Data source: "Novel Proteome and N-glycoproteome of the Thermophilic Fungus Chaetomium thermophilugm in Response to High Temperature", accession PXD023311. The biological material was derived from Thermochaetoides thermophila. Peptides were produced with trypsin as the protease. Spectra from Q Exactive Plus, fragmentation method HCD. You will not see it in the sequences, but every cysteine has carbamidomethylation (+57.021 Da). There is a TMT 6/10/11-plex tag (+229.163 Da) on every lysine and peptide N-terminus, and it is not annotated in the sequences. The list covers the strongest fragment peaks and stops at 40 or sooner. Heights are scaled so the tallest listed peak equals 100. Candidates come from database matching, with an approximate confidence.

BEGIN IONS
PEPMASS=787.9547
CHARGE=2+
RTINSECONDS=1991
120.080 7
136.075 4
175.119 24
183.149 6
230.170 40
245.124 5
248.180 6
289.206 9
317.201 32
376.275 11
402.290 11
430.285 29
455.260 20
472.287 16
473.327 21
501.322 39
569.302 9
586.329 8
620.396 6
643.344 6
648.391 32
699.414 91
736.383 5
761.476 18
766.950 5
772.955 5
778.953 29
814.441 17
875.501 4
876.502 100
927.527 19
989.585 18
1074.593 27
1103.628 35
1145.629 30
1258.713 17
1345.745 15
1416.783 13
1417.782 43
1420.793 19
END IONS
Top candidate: SLAFLDINPLSR
Probability: 99%
Molecular formula: C69[13C]4H120N17[15N]O20 | Monoisotopic mass: 1573.9031 Da | Mass error: -5.2 ppm | Matched intensity: 83% | Bonds covered: 9 of 11 | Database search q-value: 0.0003 | Protein's organism: Chaetomium thermophilum
Identified fragments: imm F = 120.080, y1 = 175.119, tag ion = 230.170, y2-NH3 = 245.124, a1 = 289.206, b1 = 317.201, a2 = 402.290, b2 = 430.285, y4-NH3 = 455.260, y4 = 472.287, a3 = 473.327, b3 = 501.322, y5-NH3 = 569.302, y5 = 586.329, a4 = 620.396, b4 = 648.391, y6 = 699.414, b5 = 761.476, p-H2O 2+ = 778.953, y7 = 814.441, b6 = 876.502, y8 = 927.527, b7 = 989.585, y9 = 1074.593, b8 = 1103.628, y10 = 1145.629, y11 = 1258.713